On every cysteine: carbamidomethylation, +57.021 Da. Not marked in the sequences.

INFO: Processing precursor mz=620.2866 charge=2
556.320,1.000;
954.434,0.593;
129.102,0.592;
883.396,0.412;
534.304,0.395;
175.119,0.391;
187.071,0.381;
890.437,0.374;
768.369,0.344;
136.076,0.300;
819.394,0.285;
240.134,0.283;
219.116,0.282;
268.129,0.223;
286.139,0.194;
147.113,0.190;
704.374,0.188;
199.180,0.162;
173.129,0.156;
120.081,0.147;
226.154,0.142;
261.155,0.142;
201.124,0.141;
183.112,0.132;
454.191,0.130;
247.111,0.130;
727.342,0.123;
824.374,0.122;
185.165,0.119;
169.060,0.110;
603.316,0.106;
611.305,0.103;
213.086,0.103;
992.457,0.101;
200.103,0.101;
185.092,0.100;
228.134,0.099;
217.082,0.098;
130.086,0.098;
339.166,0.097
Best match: EGVADM[+15.9949]SPYVR
Confidence: almost certain
Chemical formula: C52H82N14O19S
Precursor mass error: -1.2 ppm
Explained intensity: 50%
Cleavages seen: 6 of 10
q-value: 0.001
Taxon: Stylophora pistillata
Neutral mass: 1238.559 Da
Stretches of unproven order: E1-G2, M6-S7, P8-V10
Peak labels:
175.119: y1
534.304: y4
768.369: y6
883.396: y7
954.434: y8
187.071: b2
286.139: b3
704.374: y6-CH4SO
819.394: y7-CH4SO
890.437: y8-CH4SO
169.060: b2-H2O
268.129: b3-H2O
339.166: b4-H2O
454.191: b5-H2O
185.092: int SP
228.134: int GVA
136.076: Imm-Y

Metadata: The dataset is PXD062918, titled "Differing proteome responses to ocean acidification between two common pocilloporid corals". Source species: Stylophora pistillata. Sample conditions: material: whole body tissue; treatment: seawater pCO2 ~940 ppm; time: 62 days; medium: seawater at 28 C; method: Q Exactive HF, label-free. Enzymatic digestion was performed using trypsin. MS2 fragmentation method: HCD.